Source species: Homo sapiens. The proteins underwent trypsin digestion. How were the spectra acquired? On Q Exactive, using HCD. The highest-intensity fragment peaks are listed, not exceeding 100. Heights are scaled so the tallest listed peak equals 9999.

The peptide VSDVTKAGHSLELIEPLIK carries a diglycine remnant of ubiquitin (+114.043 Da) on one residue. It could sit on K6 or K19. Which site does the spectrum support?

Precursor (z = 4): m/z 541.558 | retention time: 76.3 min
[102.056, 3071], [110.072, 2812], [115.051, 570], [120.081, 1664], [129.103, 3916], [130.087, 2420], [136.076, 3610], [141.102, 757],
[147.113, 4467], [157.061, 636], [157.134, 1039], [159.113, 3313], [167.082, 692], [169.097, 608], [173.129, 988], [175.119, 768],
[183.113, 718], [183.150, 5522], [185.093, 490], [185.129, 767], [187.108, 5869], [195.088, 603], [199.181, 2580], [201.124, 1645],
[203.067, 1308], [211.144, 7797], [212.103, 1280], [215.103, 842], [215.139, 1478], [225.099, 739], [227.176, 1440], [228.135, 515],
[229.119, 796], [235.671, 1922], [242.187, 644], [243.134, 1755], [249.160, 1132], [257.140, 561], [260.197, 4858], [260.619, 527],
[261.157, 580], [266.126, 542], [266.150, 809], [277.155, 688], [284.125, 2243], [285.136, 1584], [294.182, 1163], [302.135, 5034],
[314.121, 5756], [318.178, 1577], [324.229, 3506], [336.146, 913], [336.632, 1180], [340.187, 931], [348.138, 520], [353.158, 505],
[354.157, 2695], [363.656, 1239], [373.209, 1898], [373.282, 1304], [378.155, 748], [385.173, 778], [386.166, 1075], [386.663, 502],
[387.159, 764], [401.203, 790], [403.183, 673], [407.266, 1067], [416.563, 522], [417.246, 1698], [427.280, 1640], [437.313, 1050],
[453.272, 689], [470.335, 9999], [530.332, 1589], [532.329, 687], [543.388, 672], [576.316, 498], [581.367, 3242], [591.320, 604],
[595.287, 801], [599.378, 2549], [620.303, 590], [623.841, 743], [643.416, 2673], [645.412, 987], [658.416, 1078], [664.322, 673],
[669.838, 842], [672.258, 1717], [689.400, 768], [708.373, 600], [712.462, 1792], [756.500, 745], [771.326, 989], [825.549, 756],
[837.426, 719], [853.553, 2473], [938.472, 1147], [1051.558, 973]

Modification site K6, peptide VSDVTK[GG]AGHSLELIEPLIK. When tested against y_1 at 147.113, y_2 at 260.197 and y_4 at 470.335, the placement at K6 holds and the placement at K19 does not.

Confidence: confident, 99%
Annotated peaks:
102.056  E immonium
110.072  H immonium
129.103  y_1-H2O
130.087  y_1-NH3
147.113  y_1
159.113  a_2
169.097  b_2-H2O
187.108  b_2
235.671  y_4^2
242.187  y_2-H2O
260.197  y_2
266.126  int. AGH
284.125  b_3-H2O
302.135  b_3
324.229  int. PLI
340.187  int. IEP
353.158  int. AGHS
373.209  a_4
373.282  y_3
401.203  b_4
403.183  int. SDVT
453.272  int. LIEP
470.335  y_4
581.367  y_5-H2O
599.378  y_5
669.838  b_12^2
712.462  y_6
825.549  y_7